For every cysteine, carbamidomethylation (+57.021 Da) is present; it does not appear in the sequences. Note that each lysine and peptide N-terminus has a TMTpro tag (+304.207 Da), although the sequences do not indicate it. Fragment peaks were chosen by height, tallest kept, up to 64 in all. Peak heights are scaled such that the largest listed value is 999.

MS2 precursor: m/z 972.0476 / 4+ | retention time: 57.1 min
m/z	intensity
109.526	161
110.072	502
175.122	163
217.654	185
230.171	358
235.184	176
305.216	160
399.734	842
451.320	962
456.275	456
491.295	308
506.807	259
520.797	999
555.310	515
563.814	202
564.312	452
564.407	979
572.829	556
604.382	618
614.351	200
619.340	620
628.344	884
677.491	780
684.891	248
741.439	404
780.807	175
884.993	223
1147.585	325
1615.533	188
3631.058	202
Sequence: WLHGLESQIQSDDYGKDLTSVNILLK, probability 0.90
Elemental formula: C157[13C]21H285N37[15N]6O52
Monoisotopic mass: 3884.1505 Da
Error: +2.8 ppm
Intensity explained: 76%
Bond coverage: 12 of 25
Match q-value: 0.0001
Source protein: Spectrin beta chain, non-erythrocytic 1 (Sptbn1, Q62261)
Protein's organism: Mus musculus
Neutral mass: 3884.161 Da
Order not fixed by the main ion series: Q10-I23
Peak identities:
m/z 520.797: b6++
m/z 564.407: y2
m/z 451.320: y1
m/z 628.344: b8++
m/z 399.734: b4++
m/z 677.491: y3
m/z 619.340: b8-H2O++
m/z 604.382: b2
m/z 555.310: b7-H2O++
m/z 110.072: H immonium
m/z 456.275: b5++
m/z 564.312: b7++
m/z 741.439: b3
m/z 491.295: b1
m/z 684.891: b9++
m/z 217.654: y1-NH3++
m/z 305.216: whole tag

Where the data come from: The biological source of the sample is Mus musculus. Experimental condition: material: medial prefrontal cortex. Enzymatic digestion was performed using trypsin. Acquisition instrument: Orbitrap Fusion Lumos.